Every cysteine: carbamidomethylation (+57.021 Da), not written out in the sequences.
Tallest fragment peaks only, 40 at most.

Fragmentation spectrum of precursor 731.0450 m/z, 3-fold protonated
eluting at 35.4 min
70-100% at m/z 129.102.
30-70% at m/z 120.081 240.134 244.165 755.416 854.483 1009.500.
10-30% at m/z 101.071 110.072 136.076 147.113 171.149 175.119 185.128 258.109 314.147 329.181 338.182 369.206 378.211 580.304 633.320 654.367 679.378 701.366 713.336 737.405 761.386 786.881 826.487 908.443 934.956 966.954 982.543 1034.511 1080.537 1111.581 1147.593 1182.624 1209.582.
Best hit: VVNRANTVQEATFQM(+15.99)ELPK 99%
Bonds covered: 9 of 18
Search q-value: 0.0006
Source protein: Inter-alpha-trypsin inhibitor heavy chain H4 (ITIH4, Q14624)
Neutral mass: 2190.113 Da
Identified fragments:
y1-H2O	129.10
b8	854.48
y2	244.17
b7	755.42
Imm-F	120.08
y8	1009.50
Imm-Q	101.07
y1	147.11
b9	982.54
a8	826.49
y6	761.39
a2	171.15
b7-H2O	737.41
b10	1111.58
int QE	258.11
y9	1080.54
b6	654.37
b7-H2O++	369.21
b7++	378.21
int TVQ	329.18
y10	1209.58
b11	1182.62

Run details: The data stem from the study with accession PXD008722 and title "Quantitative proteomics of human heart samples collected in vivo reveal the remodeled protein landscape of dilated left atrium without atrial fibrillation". The sample is from Homo sapiens. Tissue homogenized, TCA precipitated, reduced/alkylated, Lys-C/trypsin in-solution digest, C18 SepPak desalting, high-pH reversed-phase prefractionation into 12 fractions; nano-LC C18 1 h gradient, Q Exactive HF, positive ESI, data-dependent Top12 HCD. Experimental condition: material: right atrium biopsy; clinical group: mitral valve regurgitation; fraction: 11. Proteins were proteolysed with trypsin. Precursor fragmentation: HCD.